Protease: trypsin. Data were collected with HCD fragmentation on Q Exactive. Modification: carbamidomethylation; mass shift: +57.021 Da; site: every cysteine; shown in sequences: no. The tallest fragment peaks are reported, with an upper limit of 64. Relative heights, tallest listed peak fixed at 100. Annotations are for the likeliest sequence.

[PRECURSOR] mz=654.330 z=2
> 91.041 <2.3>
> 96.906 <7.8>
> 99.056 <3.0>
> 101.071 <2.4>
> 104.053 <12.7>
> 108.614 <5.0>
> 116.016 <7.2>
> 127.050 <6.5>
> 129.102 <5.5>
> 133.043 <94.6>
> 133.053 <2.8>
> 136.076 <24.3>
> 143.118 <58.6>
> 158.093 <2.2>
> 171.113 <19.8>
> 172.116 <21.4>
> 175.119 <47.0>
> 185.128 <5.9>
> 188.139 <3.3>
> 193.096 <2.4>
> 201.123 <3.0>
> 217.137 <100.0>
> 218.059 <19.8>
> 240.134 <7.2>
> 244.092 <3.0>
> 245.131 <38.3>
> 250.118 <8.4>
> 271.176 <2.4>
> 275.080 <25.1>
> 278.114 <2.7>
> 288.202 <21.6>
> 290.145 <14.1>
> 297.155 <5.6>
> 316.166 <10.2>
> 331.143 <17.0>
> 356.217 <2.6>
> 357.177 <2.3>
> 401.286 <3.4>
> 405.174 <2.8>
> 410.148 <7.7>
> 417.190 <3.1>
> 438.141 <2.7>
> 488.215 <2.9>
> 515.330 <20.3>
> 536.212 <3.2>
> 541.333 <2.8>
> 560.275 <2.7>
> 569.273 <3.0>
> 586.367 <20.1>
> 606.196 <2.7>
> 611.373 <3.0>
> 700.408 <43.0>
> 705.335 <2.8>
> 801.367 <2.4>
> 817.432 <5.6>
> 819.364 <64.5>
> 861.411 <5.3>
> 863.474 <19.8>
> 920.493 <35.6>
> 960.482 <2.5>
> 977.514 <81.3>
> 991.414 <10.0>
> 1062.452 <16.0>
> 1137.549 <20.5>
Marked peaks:
y1 +R	175.119
y2 +I	288.202
y3 +I	401.286
y4 +N	515.330
y5 +A	586.367
y6 +N	700.408
y7 +Y	863.474
y8 +G	920.493
y9 +G	977.514
y10 +C	1137.549
y10^2	569.273
b2 +GL	171.113
b3 +C	331.143
y1-17	158.093
y2-17	271.176
y9-17	960.482
a2	143.118
CG internal	218.059
YN-28 internal	250.118
CGG internal	275.080
YN internal	278.114
CGGY internal	438.141
Imm-C(cam)	133.043
Imm-Y	136.076
Best hit: GLCGGYNANIIR [near certain]
Mods: only the fixed ones
Intensity explained: 59%
Backbone bonds with an ion: 10 of 11
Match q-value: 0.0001
Residues the ladder does not order: G1-L2